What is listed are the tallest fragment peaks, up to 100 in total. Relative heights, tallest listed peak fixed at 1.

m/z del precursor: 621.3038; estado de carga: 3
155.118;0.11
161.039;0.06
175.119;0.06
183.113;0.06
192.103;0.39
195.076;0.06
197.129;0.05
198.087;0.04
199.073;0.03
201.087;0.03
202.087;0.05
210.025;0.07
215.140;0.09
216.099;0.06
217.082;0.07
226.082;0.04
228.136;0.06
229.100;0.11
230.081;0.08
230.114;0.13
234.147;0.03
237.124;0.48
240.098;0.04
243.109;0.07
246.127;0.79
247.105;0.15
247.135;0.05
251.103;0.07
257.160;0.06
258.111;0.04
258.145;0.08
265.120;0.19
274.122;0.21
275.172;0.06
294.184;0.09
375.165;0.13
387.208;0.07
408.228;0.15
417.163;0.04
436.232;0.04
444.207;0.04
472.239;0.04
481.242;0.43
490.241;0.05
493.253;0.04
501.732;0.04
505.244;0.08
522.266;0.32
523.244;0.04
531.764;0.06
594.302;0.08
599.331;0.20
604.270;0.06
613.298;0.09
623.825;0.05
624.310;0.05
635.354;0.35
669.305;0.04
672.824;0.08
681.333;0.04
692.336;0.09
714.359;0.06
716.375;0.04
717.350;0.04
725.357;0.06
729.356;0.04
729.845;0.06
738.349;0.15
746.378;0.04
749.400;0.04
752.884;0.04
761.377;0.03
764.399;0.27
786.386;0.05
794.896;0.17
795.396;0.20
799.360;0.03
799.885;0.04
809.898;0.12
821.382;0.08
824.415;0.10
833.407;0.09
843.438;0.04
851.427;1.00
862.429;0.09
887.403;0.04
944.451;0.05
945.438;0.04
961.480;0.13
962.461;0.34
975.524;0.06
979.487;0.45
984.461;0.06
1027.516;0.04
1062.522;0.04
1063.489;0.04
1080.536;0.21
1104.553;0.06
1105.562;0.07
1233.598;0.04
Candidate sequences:
#1 C(+57.02)LLNQEEINKSEEQK - 99%
Modifications: carbamidomethylation on C1; Calculated mass: 1860.8887 Da; Precursor mass error: +0.4 ppm; Explained intensity: 31%; Observed mass: 1860.890 Da; Termini: one end was not made by the enzyme
Ion assignments: y14++ = 851.427; a2+ = 246.127; b2+ = 274.122; y13++ 13C = 795.396; y13++ = 794.896; y12++ = 738.349; b10-NH3++ = 613.298; y7+ = 862.429; y11-NH3++ = 672.824; y2-NH3+ = 258.145; b3+ = 387.208; y9+ 13C = 1105.562; y8+ = 975.524; y2+ = 275.172; y2-H2O+ = 257.160; y9+ = 1104.553; b12++ = 729.845; y13-NH3++ = 786.386; y10+ = 1233.598; b7+ = 887.403; y11++ = 681.333; y12-H2O++ = 729.356

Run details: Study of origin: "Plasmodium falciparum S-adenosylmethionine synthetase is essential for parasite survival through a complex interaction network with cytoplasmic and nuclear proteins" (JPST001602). Sample conditions: organism: Plasmodium falciparum; strain: NF54; extract: streptavidin pull-down of biotinylated proteins; method: nanoLC-MS/MS Orbitrap Exploris 480 DDA positive mode. Peptides were generated by digestion with trypsin. Fragmentation: HCD.